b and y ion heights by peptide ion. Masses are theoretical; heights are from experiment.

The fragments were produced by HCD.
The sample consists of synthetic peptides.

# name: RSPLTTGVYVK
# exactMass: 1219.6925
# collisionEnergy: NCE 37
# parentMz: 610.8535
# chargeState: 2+
| mz | rel. int. | Ion |
| ---: | ---: | ---: |
| 147.113 | 57 | y_1 |
| 244.140 | 6 | b_2 |
| 246.181 | 34 | y_2 |
| 357.201 | 6 | b_7++ |
| 406.735 | 3 | b_8++ |
| 409.245 | 17 | y_3 |
| 454.277 | 6 | b_4 |
| 508.313 | 1 | y_4 |
| 555.325 | 6 | b_5 |
| 565.334 | 2 | y_5 |
| 656.373 | 6 | b_6 |
| 666.382 | 2 | y_6 |
| 713.394 | 81 | b_7 |
| 767.430 | 9 | y_7 |
| 812.462 | 100 | b_8 |
| 975.526 | 69 | b_9 |
| 977.567 | 2 | y_9 |
| 1064.599 | 1 | y_10 |
| 1074.594 | 10 | b_10 |

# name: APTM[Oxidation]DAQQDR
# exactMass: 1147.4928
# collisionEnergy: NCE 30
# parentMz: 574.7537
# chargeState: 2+
| mz | rel. int. | Ion |
| ---: | ---: | ---: |
| 169.097 | 17 | b_2 |
| 175.119 | 16 | y_1 |
| 270.145 | 10 | b_3 |
| 290.146 | 7 | y_2 |
| 417.180 | 2 | b_4 |
| 418.204 | 11 | y_3 |
| 440.185 | 3 | y_7++ |
| 490.709 | 16 | y_8++ |
| 532.207 | 7 | b_5 |
| 539.235 | 100 | y_9++ |
| 546.263 | 15 | y_4 |
| 617.300 | 25 | y_5 |
| 732.327 | 40 | y_6 |
| 879.362 | 25 | y_7 |
| 974.388 | 3 | b_9 |
| 980.410 | 45 | y_8 |

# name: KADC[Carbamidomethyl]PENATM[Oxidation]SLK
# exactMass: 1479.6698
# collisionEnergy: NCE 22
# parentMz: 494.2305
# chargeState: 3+
| mz | rel. int. | Ion |
| ---: | ---: | ---: |
| 147.113 | 7 | y_1 |
| 200.139 | 2 | b_2 |
| 238.102 | 2 | b_4++ |
| 247.636 | 2 | y_4++ |
| 260.197 | 2 | y_2 |
| 286.628 | 15 | b_5++ |
| 298.160 | 10 | y_5++ |
| 315.166 | 8 | b_3 |
| 333.678 | 9 | y_6++ |
| 347.229 | 7 | y_3 |
| 351.150 | 36 | b_6++ |
| 390.700 | 12 | y_7++ |
| 408.171 | 22 | b_7++ |
| 443.690 | 31 | b_8++ |
| 475.197 | 100 | b_4 |
| 494.264 | 54 | y_4 |
| 503.747 | 12 | y_9++ |
| 572.250 | 9 | b_5 |
| 583.763 | 2 | y_10++ |
| 595.312 | 67 | y_5 |
| 611.247 | 1 | b_11++ |
| 666.349 | 43 | y_6 |
| 667.789 | 1 | b_12++ |
| 701.292 | 31 | b_6 |
| 780.392 | 66 | y_7 |
| 815.335 | 17 | b_7 |
| 886.372 | 4 | b_8 |
| 909.435 | 2 | y_8 |

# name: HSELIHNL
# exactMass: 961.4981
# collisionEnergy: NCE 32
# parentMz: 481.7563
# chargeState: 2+
| mz | rel. int. | Ion |
| ---: | ---: | ---: |
| 132.102 | 12 | y_1 |
| 225.098 | 31 | b_2 |
| 246.145 | 20 | y_2 |
| 354.141 | 16 | b_3 |
| 359.188 | 64 | b_6++ |
| 383.204 | 43 | y_3 |
| 416.209 | 35 | b_7++ |
| 467.225 | 56 | b_4 |
| 496.288 | 5 | y_4 |
| 580.309 | 100 | b_5 |
| 609.372 | 2 | y_5 |
| 717.368 | 10 | b_6 |
| 738.414 | 5 | y_6 |
| 825.446 | 15 | y_7 |

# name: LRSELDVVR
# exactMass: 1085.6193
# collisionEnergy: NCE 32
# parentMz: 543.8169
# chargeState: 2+
| mz | rel. int. | Ion |
| ---: | ---: | ---: |
| 175.119 | 70 | y_1 |
| 270.192 | 11 | b_2 |
| 274.187 | 5 | y_2 |
| 357.224 | 3 | b_3 |
| 357.693 | 4 | b_6++ |
| 373.256 | 94 | y_3 |
| 407.227 | 3 | b_7++ |
| 486.267 | 12 | b_4 |
| 487.275 | 10 | y_8++ |
| 488.283 | 7 | y_4 |
| 599.351 | 3 | b_5 |
| 601.367 | 16 | y_5 |
| 714.378 | 100 | b_6 |
| 730.409 | 7 | y_6 |
| 813.446 | 32 | b_7 |
| 817.441 | 48 | y_7 |
| 912.515 | 23 | b_8 |

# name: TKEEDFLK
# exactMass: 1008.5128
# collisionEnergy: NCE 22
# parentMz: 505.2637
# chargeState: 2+
| mz | rel. int. | Ion |
| ---: | ---: | ---: |
| 147.113 | 25 | y_1 |
| 230.150 | 77 | b_2 |
| 260.197 | 5 | y_2 |
| 359.193 | 11 | b_3 |
| 407.265 | 30 | y_3 |
| 454.740 | 38 | y_7++ |
| 488.235 | 4 | b_4 |
| 522.292 | 7 | y_4 |
| 603.262 | 20 | b_5 |
| 651.335 | 13 | y_5 |
| 750.330 | 4 | b_6 |
| 780.377 | 100 | y_6 |
| 863.415 | 12 | b_7 |
| 908.472 | 1 | y_7 |

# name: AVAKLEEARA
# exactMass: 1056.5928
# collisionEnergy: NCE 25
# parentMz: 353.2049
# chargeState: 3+
| mz | rel. int. | Ion |
| ---: | ---: | ---: |
| 171.113 | 15 | b_2 |
| 246.156 | 2 | y_2 |
| 317.193 | 14 | y_3 |
| 408.732 | 45 | y_7++ |
| 444.251 | 100 | y_8++ |
| 446.236 | 16 | y_4 |
| 484.780 | 1 | b_9++ |
| 493.785 | 23 | y_9++ |
| 575.278 | 40 | y_5 |
| 688.362 | 89 | y_6 |
| 816.457 | 4 | y_7 |

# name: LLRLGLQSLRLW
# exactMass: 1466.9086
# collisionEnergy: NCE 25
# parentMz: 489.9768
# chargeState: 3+
| mz | rel. int. | Ion |
| ---: | ---: | ---: |
| 205.097 | 8 | y_1 |
| 227.175 | 6 | b_2 |
| 277.195 | 5 | b_5++ |
| 294.187 | 2 | y_4++ |
| 318.181 | 5 | y_2 |
| 333.737 | 11 | b_6++ |
| 337.703 | 7 | y_5++ |
| 383.277 | 6 | b_3 |
| 397.766 | 25 | b_7++ |
| 401.732 | 9 | y_6++ |
| 441.282 | 6 | b_8++ |
| 474.282 | 15 | y_3 |
| 496.361 | 3 | b_4 |
| 553.382 | 29 | b_5 |
| 575.875 | 8 | b_10++ |
| 587.366 | 21 | y_4 |
| 621.378 | 39 | y_10++ |
| 632.417 | 12 | b_11++ |
| 666.466 | 50 | b_6 |
| 674.398 | 100 | y_5 |
| 677.919 | 33 | y_11++ |
| 794.525 | 6 | b_7 |
| 802.457 | 14 | y_6 |
| 881.557 | 2 | b_8 |

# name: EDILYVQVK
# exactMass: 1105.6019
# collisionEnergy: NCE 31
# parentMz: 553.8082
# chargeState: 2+
| mz | rel. int. | Ion |
| ---: | ---: | ---: |
| 147.113 | 7 | y_1 |
| 245.077 | 51 | b_2 |
| 246.181 | 14 | y_2 |
| 358.161 | 19 | b_3 |
| 374.240 | 17 | y_3 |
| 375.231 | 3 | y_6++ |
| 471.245 | 2 | b_4 |
| 473.308 | 47 | y_4 |
| 636.372 | 100 | y_5 |
| 749.456 | 62 | y_6 |
| 862.540 | 14 | y_7 |
| 977.567 | 3 | y_8 |